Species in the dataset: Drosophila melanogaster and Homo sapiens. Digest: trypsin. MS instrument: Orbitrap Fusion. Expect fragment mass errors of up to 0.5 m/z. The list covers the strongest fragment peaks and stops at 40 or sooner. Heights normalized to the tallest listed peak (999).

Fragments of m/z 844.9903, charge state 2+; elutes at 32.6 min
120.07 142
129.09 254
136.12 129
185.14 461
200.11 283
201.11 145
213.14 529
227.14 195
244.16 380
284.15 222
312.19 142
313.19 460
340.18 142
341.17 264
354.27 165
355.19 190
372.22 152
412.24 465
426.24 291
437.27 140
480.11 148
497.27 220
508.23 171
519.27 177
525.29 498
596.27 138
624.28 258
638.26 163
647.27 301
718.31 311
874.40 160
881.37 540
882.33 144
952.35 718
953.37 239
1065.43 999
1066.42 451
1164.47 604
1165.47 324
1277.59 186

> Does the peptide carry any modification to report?
No, nothing to report.

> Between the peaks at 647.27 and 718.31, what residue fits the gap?
The interval measures 71.04 and matches alanine (A), residue mass 71.04.

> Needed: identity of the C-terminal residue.
Lysine, K.

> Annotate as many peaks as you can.
244.16: y2
372.22: y3
519.27: y4
647.27: y5
718.31: y6
881.37: y7
952.35: y8
1065.43: y9
1164.47: y10
1277.59: y11
213.14: b2
284.15: b3
412.24: b4
525.29: b5
624.28: b6
129.09: y1-18
227.14: y2-17
354.27: y3-18
355.19: y3-17
508.23: b5-17
185.14: a2
497.27: a5
596.27: a6
120.07: F immonium
136.12: Y immonium
882.33: y7 M+1
953.37: y8 M+1
1066.42: y9 M+1
1165.47: y10 M+1

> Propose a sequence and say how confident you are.
VLAQLVIAYAQFQPK
Probability correct: 0.99
Also possible: none found

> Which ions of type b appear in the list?
b2, b3, b4, b5 and b6.

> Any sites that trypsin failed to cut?
None.

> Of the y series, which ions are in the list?
y2, y3, y4, y5, y6, y7, y8, y9, y10 and y11.